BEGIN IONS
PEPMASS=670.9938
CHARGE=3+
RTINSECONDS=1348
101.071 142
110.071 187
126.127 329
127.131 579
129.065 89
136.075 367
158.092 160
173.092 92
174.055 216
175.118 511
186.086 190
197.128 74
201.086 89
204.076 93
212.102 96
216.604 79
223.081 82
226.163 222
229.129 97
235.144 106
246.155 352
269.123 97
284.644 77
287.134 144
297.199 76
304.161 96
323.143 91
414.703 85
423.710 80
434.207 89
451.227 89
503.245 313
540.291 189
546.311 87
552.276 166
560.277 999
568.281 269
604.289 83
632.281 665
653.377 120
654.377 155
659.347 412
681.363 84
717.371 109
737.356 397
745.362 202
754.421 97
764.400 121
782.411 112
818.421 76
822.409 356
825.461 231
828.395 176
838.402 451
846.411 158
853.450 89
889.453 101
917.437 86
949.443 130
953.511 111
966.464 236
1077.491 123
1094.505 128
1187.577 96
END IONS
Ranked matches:
  RQM(ox)AEITAQQTGQTFER [0.99]
Formula: C82H135N27O30S; Error: +0.3 ppm; Protein: ATP-dependent Clp protease proteolytic subunit (clpP, A0AA45R7P1); Protein positions: 141-157; Taxon: Actinosynnema pretiosum; Precursor neutral mass: 2009.960 Da
Peak labels:
* 101.071 = Imm-Q
* 158.092 = y1-NH3
* 175.118 = y1
* 216.604 = b3^2
* 287.134 = y2-NH3
* 304.161 = y2
* 414.703 = b7-H2O^2
* 423.710 = b7^2
* 451.227 = y3
* 552.276 = y4
* 568.281 = b5-CH4SO
* 604.289 = a5
* 632.281 = b5
* 681.363 = b6-CH4SO
* 717.371 = a6
* 737.356 = y6
* 745.362 = b6
* 782.411 = b7-CH4SO
* 818.421 = a7
* 828.395 = b7-H2O
* 838.402 = y7
* 846.411 = b7
* 853.450 = b8-CH4SO
* 949.443 = y8-NH3
* 966.464 = y8
* 1077.491 = y9-NH3

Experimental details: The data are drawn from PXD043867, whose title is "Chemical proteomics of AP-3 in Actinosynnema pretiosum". Organism of origin: Actinosynnema pretiosum. The study asks which proteins of the ansamitocin P-3 (AP-3) producer Actinosynnema pretiosum bind its own product. Cell lysates were photo-crosslinked with an AP-3-derived diazirine-alkyne probe (QG-YNE) or a control probe lacking AP-3 (dead-YNE), enriched on streptavidin, and compared by TMT 2-plex in three assays with different UV exposure times. Conditions of this sample: strain: ATCC 31280; material: mycelium cell lysate; genotype: wild type; extract: photoaffinity probe pull-down, streptavidin enrichment; tmt mix: dead-YNE control probe (126) and QG-YNE AP-3 probe (127). Proteolytic enzyme: trypsin. Precursors were fragmented using HCD; instrument: Orbitrap Fusion Lumos.